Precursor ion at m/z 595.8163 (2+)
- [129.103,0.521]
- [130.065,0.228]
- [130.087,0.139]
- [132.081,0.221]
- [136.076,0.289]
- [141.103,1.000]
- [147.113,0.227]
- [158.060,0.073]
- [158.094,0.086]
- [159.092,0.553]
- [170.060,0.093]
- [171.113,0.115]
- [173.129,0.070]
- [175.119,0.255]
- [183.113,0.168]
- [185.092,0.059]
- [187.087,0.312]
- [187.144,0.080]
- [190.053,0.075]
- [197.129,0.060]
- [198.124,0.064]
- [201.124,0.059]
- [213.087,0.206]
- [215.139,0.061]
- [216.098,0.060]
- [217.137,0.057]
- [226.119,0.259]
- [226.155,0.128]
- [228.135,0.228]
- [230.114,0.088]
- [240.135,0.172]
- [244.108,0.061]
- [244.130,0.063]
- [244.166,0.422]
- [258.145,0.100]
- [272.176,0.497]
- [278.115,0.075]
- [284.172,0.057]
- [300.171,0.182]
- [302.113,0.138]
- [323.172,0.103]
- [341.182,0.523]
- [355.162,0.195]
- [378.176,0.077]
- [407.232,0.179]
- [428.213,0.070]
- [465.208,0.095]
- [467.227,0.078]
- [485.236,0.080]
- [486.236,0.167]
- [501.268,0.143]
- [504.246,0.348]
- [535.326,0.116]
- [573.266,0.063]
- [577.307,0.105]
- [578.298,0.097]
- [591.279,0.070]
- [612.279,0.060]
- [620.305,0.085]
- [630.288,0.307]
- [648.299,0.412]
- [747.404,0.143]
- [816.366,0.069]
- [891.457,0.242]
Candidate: LWGSPDKYPK
Conf.: near certain, 99%
Alternative assignments: nothing close
Elemental formula: C57H83N13O15 | Calculated mass: 1189.6132 Da | Backbone bonds with an ion: 6 of 9 | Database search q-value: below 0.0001 | Observed mass: 1189.618 Da | Residues whose order the peaks leave open: L1-W2, G3-S4, P5-D6
Peak identities: y1 = 147.113; y2 = 244.166; y3 = 407.232; y4 = 535.326; y6 = 747.404; y8 = 891.457; b2 = 300.171; y1-H2O = 129.103; y1-NH3 = 130.087; y2-H2O = 226.155; a2 = 272.176; PDK internal = 341.182; SPDK internal = 428.213; PDKY internal = 504.246; immonium Y = 136.076; immonium W = 159.092

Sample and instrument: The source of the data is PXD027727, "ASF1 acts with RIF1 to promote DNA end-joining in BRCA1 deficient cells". The sample was obtained from Homo sapiens. Sample details: strain: HEK293T; material: cells; genotype: overexpression of SFB-tagged ASF1A; treatment: bait: SFB-ASF1A; extract: tandem affinity purification. The digesting enzyme was trypsin. MS instrument: Q Exactive HF | fragmentation: HCD.